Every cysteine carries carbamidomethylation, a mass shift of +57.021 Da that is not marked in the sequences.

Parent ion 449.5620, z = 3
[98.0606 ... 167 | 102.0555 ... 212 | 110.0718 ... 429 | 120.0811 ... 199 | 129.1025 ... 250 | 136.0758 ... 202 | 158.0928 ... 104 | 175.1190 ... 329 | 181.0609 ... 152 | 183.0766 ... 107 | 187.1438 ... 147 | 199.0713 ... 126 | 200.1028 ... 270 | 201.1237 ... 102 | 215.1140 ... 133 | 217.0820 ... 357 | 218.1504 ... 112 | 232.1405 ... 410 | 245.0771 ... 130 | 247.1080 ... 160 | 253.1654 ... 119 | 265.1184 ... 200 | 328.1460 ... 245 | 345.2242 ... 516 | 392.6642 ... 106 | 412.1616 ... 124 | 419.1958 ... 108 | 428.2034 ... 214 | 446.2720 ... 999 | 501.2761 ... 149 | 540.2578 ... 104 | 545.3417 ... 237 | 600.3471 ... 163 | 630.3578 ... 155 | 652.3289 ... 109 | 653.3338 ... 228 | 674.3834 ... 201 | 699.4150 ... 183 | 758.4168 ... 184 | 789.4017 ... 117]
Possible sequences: {"EYHKN[Deamidated]EVTIGR": "very high"}
Modified residues: deamidation on N5
Theoretical neutral mass: 1345.6626 Da
Precursor mass error: +1.1 ppm
Explained intensity: 60%
Species: Myxococcus xanthus
Observed mass: 1345.664 Da
Order not fixed by the main ion series: E1-N5
Peak identities:
mz,ion
102.0555,a(1)
110.0718,immonium H
136.0758,immonium Y
158.0928,y(1)-NH3
175.1190,y(1)
201.1237,int(VT)
215.1140,y(2)-NH3
217.0820,int(N[Deamidated]E-CO)
232.1405,y(2)
245.0771,int(N[Deamidated]E)
265.1184,a(2)
328.1460,b(5)-H2O^2
345.2242,y(3)
392.6642,b(6)-H2O^2
412.1616,b(3)-H2O
446.2720,y(4)
540.2578,b(4)-H2O
545.3417,y(5)
674.3834,y(6)

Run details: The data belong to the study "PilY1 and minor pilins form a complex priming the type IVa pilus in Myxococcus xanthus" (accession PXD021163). The sample comes from Myxococcus xanthus DK 1622. The sample: strain: DK1622 derivative. Proteins were subjected to digestion with trypsin. Spectrometer: Q Exactive.